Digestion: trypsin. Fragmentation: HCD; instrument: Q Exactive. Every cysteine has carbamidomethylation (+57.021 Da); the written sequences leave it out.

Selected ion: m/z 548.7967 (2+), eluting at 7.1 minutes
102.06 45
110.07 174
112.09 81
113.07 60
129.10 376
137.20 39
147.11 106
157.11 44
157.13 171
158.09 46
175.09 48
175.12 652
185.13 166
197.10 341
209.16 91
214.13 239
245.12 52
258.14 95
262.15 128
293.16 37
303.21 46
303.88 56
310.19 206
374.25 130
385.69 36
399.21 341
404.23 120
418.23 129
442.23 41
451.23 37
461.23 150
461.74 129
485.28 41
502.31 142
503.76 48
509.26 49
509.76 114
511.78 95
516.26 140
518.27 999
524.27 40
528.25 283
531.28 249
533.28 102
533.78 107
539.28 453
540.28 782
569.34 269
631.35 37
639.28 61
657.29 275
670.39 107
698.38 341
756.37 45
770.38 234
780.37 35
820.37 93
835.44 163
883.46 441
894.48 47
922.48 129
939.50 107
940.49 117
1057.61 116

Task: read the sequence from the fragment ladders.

Precursor (2+) at m/z 548.7967: neutral mass 1095.579 Da.

y ladder, read from the C-terminal end, beginning with water plus a proton (19.018):
y1 175.12: +156.10 = R
y2 262.15: +87.03 = S
y3 399.21: +137.06 = H
y4 528.25: +129.04 = E
y5 657.29: +129.04 = E
y6 770.38: +113.09 = L/I
y7 883.46: +113.08 = L/I
MH+ exceeds the last y ion by 213.13, corresponding to tentatively G + R, or N + V, order unknown

Here is the b series, read from the N-terminus and starting from a proton (1.007):
b2 214.13: +213.12 = tentatively G + R, or N + V, order unknown
b 569.34: +355.21 = an open gap
b 698.38: +129.04 = E
b 835.44: +137.06 = H
b 922.48: +87.04 = S
The whole peptide (MH+ - H2O) lies 156.10 above the last b ion, matching R

Combined: {213.12}LLEEHSR. These steps give only the mass of each gap. Mass does not tell L from I, so L stands for either.

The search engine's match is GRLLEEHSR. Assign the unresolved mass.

GR weighs 213.123, for the gap of 213.12.
Its calculated mass is 1095.579 Da, and the precursor gives 1095.579.

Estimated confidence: secure
Identified fragments: 175.12 y1 +R, 262.15 y2 +S, 399.21 y3 +H, 528.25 y4 +E, 657.29 y5 +E, 770.38 y6 +L, 385.69 y6 2+, 883.46 y7 +L, 442.23 y7 2+, 214.13 b2 +GR, 569.34 b5 +LLE, 698.38 b6 +E, 835.44 b7 +H, 418.23 b7 2+, 922.48 b8 +S, 461.74 b8 2+, 157.11 y1-H2O, 158.09 y1-NH3, 245.12 y2-NH3, 639.28 y5-H2O, 511.78 y8-NH3 2+, 197.10 b2-NH3, 310.19 b3-NH3, 670.39 a6, 894.48 a8, 540.28 parent-NH3 2+, 102.06 imm(E), 110.07 imm(H), 112.09 imm(R-NH3)